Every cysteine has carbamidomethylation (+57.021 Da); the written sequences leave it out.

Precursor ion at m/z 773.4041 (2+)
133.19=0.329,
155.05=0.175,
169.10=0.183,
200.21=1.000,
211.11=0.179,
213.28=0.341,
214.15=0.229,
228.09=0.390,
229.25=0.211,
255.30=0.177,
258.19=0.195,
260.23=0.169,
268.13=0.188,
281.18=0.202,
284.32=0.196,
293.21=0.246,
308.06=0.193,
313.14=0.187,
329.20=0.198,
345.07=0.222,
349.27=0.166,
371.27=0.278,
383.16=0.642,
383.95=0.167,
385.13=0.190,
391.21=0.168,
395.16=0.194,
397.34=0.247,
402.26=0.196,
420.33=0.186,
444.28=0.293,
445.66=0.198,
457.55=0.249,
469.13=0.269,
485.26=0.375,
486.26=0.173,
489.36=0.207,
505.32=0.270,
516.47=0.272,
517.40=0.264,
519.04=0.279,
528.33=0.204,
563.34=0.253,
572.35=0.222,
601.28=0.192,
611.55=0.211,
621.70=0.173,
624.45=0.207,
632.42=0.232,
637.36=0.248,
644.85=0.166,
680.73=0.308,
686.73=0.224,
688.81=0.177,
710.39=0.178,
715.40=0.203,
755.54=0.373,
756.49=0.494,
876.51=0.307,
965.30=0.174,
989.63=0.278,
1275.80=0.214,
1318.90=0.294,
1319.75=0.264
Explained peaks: 420.33 y4 | 632.42 y6 +LV | 876.51 y8 +ED | 989.63 y9 +L | 1318.90 y12 +TDL | 228.09 b2 +NI | 329.20 b3 +T | 444.28 b4 +D | 402.26 y4-H2O | 211.11 b2-NH3 | 200.21 a2 | 1319.75 y12+i
ID: NITDLLEDLVESGK (confidence 99%)
Chemical formula: C66H112N16O26
Error: +0.2 ppm
Share of listed intensity explained: 24%
Cleavages seen: 7 of 13
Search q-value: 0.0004
From protein: Ribonuclease R (rnr, Q9RXG0)
Position in protein: 23-36

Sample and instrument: Proteolytic enzyme: trypsin. Method used for fragmentation: HCD. Fragments were measured at unit resolution, so match them within 0.5 m/z.